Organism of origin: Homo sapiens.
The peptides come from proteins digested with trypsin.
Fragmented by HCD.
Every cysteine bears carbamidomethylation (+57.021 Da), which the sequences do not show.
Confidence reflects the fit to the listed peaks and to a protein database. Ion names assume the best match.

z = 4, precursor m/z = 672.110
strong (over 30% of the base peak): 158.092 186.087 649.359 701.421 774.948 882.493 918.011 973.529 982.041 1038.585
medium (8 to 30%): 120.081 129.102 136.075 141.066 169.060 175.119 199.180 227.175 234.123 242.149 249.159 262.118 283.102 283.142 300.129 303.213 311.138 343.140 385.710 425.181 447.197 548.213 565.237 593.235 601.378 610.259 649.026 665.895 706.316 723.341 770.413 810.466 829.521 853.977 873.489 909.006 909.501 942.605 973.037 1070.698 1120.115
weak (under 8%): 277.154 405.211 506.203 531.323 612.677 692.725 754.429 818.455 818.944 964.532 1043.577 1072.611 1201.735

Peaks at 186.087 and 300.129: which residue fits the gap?
Here the gap is 114.042, a match for asparagine (N) with its residue mass of 114.043.

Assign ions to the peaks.
y17^2 (918.011) | y16^2 (882.493) | y6 (701.421) | y18^2 (982.041) | a2 (158.092) | b2 (186.087) | y13^2 (774.948) | y18-NH3^2 (973.529) | y19^2 (1038.585) | imm. Y (136.075) | y15^2 (853.977) | imm. F (120.081) | int NFY (425.181) | y14^2 (810.466) | int NF-CO (234.123) | y2 (303.213) | y7 (829.521) | b4 (447.197) | b5 (610.259) | int NF (262.118) | b3 (300.129) | int YL-CO (249.159) | int FY-CO (283.142) | y17-NH3^2 (909.501) | y8 (942.605) | y20^2 (1120.115) | int LQ (242.149) | int FY (311.138) | int LL-CO (199.180) | y11^2 (665.895) | b5-NH3 (593.235) | y17-H2O^2 (909.006) | b6 (723.341) | y18-H2O^2 (973.037) | int LL (227.175) | y1-H2O (129.102) | y16-H2O^2 (873.489) | b6-NH3 (706.316) | y9 (1070.698) | y10^2 (601.378) | b2-NH3 (169.060) | b3-NH3 (283.102) | int YLQ (405.211) | int YL (277.154) | y10 (1201.735) | y4 (531.323) | y19^3 (692.725)

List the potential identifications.
NANFYLQAGSAFAEMKIKGLLDRK
Confidence in the match: almost certain

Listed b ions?
b2, b3, b4, b5 and b6.

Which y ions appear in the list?
y2, y4, y6, y7, y8, y9, y10, y11, y13, y14, y15, y16, y17, y18, y19 and y20.

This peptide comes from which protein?
Polyunsaturated fatty acid lipoxygenase ALOX15B (ALOX15B, O15296), residues 181 to 204.